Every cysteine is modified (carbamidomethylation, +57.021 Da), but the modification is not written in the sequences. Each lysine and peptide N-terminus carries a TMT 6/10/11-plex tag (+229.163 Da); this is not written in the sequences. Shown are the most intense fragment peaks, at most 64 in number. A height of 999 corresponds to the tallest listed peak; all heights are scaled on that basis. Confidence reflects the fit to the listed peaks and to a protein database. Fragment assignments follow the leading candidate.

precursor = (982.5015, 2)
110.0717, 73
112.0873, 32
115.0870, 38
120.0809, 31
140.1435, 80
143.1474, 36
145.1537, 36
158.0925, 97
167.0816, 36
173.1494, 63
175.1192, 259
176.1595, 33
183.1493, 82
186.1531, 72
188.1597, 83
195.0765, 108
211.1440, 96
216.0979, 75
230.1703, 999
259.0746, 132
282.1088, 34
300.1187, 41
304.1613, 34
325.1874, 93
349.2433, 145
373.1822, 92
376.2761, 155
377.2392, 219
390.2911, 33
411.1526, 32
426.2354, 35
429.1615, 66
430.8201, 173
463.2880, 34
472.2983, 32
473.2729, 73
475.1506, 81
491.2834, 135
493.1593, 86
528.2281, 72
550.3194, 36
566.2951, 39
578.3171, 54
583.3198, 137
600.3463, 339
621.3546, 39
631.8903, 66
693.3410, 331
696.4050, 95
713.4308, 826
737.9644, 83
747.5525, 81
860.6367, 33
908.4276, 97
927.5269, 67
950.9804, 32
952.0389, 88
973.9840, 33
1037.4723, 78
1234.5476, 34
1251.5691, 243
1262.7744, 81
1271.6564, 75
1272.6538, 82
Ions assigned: y1 175.1192, y5 600.3463, y6 713.4308, y8 927.5269, y11 1271.6564, b1 377.2392, b2 491.2834, b3 578.3171, b4 693.3410, b6 908.4276, b7 1037.4723, b9 1251.5691, y1-NH3 158.0925, y3-NH3 373.1822, y5-NH3 583.3198, y6-NH3 696.4050, b2-H2O 473.2729, b9-NH3 1234.5476, a1 349.2433, a2 463.2880, a3 550.3194, parent-NH3(2+) 973.9840, int. IP-CO 183.1493, int. IP 211.1440, int. TN 216.0979, int. PLN 325.1874, int. PLNT 426.2354, R-NH3 immonium 112.0873, F immonium 120.0809, intact tag 230.1703, y11 M+1 1272.6538
Suggested sequence: FNSDTNEVDIPLNTR
Confidence: near certain, 99%
Not ruled out: none
Modified residues: only the fixed ones | Elemental formula: C81[13C]4H135N22[15N]O30 | Calculated mass: 1962.9850 Da | Bonds covered: 9 of 14 | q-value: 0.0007 | Protein match: Bone morphogenetic protein receptor type-1A (Bmpr1a, P36895) | Organism: Mus musculus

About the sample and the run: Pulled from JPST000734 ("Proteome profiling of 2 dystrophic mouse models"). Organism: Mus musculus. Experimental condition: strain: C57BL/6 background; material: tibialis anterior muscle; health: mixed: healthy and Duchenne muscular dystrophy models; time: 80 weeks of age; multiplexed genotypes: wild type, mdx, mdx52 (3 mice each); fraction: IEF fraction 17. Digest: trypsin. MS instrument: Q Exactive | fragmentation: HCD.